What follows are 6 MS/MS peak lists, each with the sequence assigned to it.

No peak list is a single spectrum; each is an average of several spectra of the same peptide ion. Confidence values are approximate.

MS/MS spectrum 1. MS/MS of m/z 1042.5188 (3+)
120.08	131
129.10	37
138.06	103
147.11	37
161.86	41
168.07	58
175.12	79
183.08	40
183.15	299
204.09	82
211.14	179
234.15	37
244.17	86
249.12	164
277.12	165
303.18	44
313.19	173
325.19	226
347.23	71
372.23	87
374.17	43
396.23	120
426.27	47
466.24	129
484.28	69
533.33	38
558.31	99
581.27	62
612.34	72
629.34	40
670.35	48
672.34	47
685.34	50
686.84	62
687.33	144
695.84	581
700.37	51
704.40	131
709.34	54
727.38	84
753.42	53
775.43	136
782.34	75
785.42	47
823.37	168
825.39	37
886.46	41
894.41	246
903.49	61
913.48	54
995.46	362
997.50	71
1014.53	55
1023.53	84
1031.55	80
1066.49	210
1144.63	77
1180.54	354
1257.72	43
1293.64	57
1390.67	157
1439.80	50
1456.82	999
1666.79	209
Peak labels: 147.11 is y1, 234.15 is y2, 347.23 is y3, 533.33 is y5, 704.40 is y7, 775.43 is y8, 903.49 is y9, 1031.55 is y10, 1144.63 is y11, 1257.72 is y12, 1456.82 is y14, 129.10 is y1-18, 886.46 is y9-17, 1014.53 is y10-17, 1439.80 is y14-17, 313.19 is int AQI, 426.27 is int AQII
Possible peptides:
* IQDADYATEVSNM[+15.9949]SKAQIIQQAGNSVLSK - 90%

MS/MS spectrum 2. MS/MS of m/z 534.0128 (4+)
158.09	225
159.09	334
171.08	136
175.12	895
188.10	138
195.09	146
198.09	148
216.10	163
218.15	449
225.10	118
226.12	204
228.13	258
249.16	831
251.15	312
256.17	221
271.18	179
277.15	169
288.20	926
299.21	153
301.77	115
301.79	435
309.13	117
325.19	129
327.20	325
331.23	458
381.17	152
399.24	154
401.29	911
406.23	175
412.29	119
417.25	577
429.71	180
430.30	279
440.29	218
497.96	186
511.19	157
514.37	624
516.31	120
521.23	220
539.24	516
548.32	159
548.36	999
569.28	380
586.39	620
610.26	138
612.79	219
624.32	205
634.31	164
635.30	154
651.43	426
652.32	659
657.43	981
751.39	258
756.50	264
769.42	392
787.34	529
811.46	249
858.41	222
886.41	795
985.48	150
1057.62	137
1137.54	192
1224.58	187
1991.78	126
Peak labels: 175.12 is y1, 288.20 is y2, 401.29 is y3, 514.37 is y4, 651.43 is y5, 381.17 is b3, 539.24 is b5, 652.32 is b6, 751.39 is b7, 1224.58 is b12, 612.79 is b12^2, 158.09 is y1-17, 271.18 is y2-17, 521.23 is b5-18, 634.31 is b6-18, 624.32 is a6, 327.20 is int IVN, 159.09 is immonium W
Possible peptides:
* WGHSAIVNTSGNGDC[-17.0265]HIILR - 98%

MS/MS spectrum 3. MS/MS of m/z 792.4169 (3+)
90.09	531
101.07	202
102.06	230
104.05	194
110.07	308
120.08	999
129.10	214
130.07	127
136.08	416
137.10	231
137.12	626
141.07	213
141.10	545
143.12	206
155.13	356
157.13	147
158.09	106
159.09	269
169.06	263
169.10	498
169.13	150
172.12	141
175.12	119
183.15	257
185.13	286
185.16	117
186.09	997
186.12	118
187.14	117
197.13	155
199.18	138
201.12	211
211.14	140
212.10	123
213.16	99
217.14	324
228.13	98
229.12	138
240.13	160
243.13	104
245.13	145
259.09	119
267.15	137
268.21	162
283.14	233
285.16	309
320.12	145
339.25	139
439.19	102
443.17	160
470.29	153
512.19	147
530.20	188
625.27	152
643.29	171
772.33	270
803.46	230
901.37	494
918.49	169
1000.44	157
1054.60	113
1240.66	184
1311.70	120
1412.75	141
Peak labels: 185.13 is y1, 803.46 is y7, 918.49 is y8, 1054.60 is y9, 1240.66 is y11, 1311.70 is y12, 1412.75 is y13, 186.09 is b2, 285.16 is b3, 169.06 is b2-17, 158.09 is a2, 320.12 is int FDG, 102.06 is immonium E, 120.08 is immonium F
Possible peptides:
* ANVVFFDGITAGEK[+8.0142]DFSTLVAR[+10.0083] - 90%

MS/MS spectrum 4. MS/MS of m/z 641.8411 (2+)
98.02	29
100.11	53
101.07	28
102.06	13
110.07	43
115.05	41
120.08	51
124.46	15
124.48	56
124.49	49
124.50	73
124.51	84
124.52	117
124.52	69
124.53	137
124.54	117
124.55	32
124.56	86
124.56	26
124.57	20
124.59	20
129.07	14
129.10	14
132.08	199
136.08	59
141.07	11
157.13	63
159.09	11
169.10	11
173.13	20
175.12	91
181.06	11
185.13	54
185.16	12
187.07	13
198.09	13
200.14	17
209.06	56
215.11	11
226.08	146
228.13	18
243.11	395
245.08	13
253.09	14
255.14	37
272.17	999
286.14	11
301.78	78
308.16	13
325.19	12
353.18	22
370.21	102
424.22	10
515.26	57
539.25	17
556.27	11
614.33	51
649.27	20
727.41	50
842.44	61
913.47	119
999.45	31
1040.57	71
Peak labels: 175.12 is y1, 272.17 is y2, 515.26 is y5, 614.33 is y6, 727.41 is y7, 842.44 is y8, 913.47 is y9, 1040.57 is y10, 243.11 is b2, 370.21 is b3, 556.27 is b5, 255.14 is y2-17, 226.08 is b2-17, 353.18 is b3-17, 424.22 is b4-17, 539.25 is b5-17, 215.11 is a2, 129.07 is int GA, 187.07 is int AD, 228.13 is int VGA, 101.07 is immonium Q
Possible peptides:
* NQI[+14.0157]ADLVGADPR - 99%

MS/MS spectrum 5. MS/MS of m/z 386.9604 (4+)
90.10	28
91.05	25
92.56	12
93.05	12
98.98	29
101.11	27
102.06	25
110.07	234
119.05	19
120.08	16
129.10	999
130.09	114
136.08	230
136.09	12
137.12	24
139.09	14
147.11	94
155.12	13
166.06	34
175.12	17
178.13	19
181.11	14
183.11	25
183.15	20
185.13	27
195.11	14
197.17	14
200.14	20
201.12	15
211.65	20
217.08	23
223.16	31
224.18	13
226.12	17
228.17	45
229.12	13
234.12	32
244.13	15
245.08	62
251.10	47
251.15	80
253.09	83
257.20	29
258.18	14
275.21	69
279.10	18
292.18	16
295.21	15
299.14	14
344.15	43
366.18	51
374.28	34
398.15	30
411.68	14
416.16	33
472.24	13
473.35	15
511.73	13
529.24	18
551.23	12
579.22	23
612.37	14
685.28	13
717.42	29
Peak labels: 147.11 is y1, 275.21 is y2, 374.28 is y3, 473.35 is y4, 717.42 is y6, 251.15 is b2, 366.18 is b3, 529.24 is b4, 129.10 is y1-18, 130.09 is y1-17, 257.20 is y2-18, 258.18 is y2-17, 223.16 is a2, 344.15 is int DEV, 416.16 is int HDY, 579.22 is int HDYY, 101.11 is immonium K, 102.06 is immonium E, 110.07 is immonium H, 136.08 is immonium Y
Possible peptides:
* LHDYYK[+8.0142]DEVVKK - 99%

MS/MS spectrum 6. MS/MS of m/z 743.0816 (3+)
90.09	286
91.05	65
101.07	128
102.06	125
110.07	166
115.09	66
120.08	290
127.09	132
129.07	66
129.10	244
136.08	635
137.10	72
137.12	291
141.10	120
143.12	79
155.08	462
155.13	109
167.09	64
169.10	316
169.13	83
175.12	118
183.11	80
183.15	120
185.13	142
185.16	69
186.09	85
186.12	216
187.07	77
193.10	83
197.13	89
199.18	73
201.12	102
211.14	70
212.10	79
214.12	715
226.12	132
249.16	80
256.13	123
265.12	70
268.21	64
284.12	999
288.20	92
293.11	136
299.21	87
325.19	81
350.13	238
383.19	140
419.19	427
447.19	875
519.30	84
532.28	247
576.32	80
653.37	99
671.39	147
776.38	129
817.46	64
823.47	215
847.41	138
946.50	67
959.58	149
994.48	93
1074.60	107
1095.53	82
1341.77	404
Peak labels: 155.13 is y1, 268.21 is y2, 653.37 is y5, 823.47 is y7, 959.58 is y8, 1074.60 is y9, 1341.77 is y12, 671.39 is y12^2, 214.12 is b3, 137.12 is y1-18, 186.12 is a3, 284.12 is int PGE, 350.13 is int GEY, 383.19 is int PAVD, 447.19 is int PGEY, 519.30 is int PAVDK[+8.0142], 576.32 is int PAVDK[+8.0142]G, 101.07 is immonium Q, 102.06 is immonium E, 136.08 is immonium Y
Possible peptides:
* GGVIPGEYIPAVDK[+8.0142]GIQEQLK[+8.0142] - 90%

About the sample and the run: The sample was sourced from Escherichia coli. Fragmentation was done with HCD.